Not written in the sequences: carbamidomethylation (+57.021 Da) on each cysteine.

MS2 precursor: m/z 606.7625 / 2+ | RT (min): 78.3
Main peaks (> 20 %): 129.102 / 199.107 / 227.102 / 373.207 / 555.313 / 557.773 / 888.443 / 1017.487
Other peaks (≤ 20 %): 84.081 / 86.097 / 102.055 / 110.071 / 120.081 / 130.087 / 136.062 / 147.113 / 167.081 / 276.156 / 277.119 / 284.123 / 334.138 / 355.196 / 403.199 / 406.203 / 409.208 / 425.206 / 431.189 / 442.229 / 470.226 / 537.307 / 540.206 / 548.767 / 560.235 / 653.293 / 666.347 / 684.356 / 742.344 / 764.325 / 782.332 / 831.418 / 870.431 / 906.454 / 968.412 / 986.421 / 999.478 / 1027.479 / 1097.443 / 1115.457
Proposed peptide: PEGFEIS[Phospho]PEK - very high
Modifications: phosphorylation on S7 | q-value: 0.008 | Specificity: one end was not made by the enzyme | Order taken from the database: none
Marked peaks:
imm. K-NH3 84.08
imm. L/I 86.10
imm. E 102.06
imm. F 120.08
y1-H2O+ 129.10
y1-NH3+ 130.09
y1+ 147.11
a2+ 199.11
b2+ 227.10
y2+ 276.16
internal FE 277.12
b3+ 284.12
internal EGF 334.14
y3-H2O+ 355.20
y3+ 373.21
a4+ 403.20
b4+ 431.19
y4-H3PO4+ 442.23
y4+ 540.21
y5-H3PO4+ 555.31
prec-H3PO4++ 557.77
b5+ 560.24
y5+ 653.29
y6-H3PO4+ 684.36
b7-H3PO4+ 742.34
y6-H2O+ 764.33
y6+ 782.33
y7-H3PO4+ 831.42
y8-H3PO4+ 888.44
y8-H2O+ 968.41
y8+ 986.42
y9-H3PO4+ 1017.49
y9-H2O+ 1097.44
y9+ 1115.46

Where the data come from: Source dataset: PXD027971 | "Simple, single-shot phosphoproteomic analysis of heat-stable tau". Species listed for the study: Macaca mulatta and Rattus norvegicus. Peptides were generated by digestion with trypsin. Spectrometer: Q Exactive.